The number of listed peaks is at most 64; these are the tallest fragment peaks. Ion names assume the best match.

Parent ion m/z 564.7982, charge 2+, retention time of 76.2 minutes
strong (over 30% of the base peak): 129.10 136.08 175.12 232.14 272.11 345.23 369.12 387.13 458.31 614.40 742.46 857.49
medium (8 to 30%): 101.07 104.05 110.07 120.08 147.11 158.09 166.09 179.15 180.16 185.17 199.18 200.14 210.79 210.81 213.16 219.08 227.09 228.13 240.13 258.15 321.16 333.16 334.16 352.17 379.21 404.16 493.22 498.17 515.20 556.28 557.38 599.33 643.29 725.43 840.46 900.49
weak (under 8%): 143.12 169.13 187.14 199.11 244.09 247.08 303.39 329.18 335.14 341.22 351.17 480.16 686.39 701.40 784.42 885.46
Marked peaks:
mz,ion
175.12,y1
232.14,y2
345.23,y3
458.31,y4
557.38,y5
614.40,y6
742.46,y7
857.49,y8
272.11,b2
387.13,b3
515.20,b4
158.09,y1-NH3
725.43,y7-NH3
840.46,y8-NH3
369.12,b3-H2O
498.17,b4-NH3
556.28,precursor-NH3(2+)
185.17,internal-VL-CO
213.16,internal-VL
244.09,internal-DQ
101.07,Q immonium
Sequences that fit: {"C(+39.99)KDQGVLLGR": "fair"}

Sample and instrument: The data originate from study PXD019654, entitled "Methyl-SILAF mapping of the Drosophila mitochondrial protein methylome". The origin of the sample is Drosophila melanogaster. The digestion used trypsin. The fragments were produced by HCD.